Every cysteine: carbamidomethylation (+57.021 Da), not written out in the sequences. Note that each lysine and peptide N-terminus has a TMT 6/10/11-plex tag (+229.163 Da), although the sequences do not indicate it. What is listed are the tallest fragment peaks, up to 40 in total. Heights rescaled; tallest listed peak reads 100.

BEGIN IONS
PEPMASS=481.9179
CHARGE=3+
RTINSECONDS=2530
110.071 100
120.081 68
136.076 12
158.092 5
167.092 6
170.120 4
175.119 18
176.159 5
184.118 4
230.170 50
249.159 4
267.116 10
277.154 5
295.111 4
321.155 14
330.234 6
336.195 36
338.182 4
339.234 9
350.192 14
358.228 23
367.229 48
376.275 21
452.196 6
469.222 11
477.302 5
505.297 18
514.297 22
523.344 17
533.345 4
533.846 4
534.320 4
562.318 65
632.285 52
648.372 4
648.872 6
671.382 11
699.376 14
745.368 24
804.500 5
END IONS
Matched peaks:
mz,ion
175.119,y1 +R
338.182,y2 +Y
469.222,y3 +M
632.285,y4 +Y
745.368,y5 +I
358.228,b1 +Q
505.297,b2 +F
562.318,b3 +G
699.376,b4 +H
350.192,b4++
158.092,y1-NH3
321.155,y2-NH3
452.196,y3-NH3
330.234,a1
477.302,a2
534.320,a3
671.382,a4
249.159,internal-IY-CO
267.116,internal-YM-CO
277.154,internal-IY
295.111,internal-YM
110.071,immonium H
120.081,immonium F
136.076,immonium Y
230.170,whole tag
Putative peptide: QFGHIYMYR
Certainty: 99%
Precursor mass error: -0.9 ppm
Explained intensity: 74%
Species: Mus musculus
Order taken from the database: none

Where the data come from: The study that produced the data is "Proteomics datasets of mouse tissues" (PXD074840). The sample material stems from Mus musculus. Recorded for this sample: strain: C57BL/6N; sex: male and female mixed in TMT set. The peptides come from proteins digested with trypsin. Recorded with HCD fragmentation (instrument: Orbitrap Exploris 240).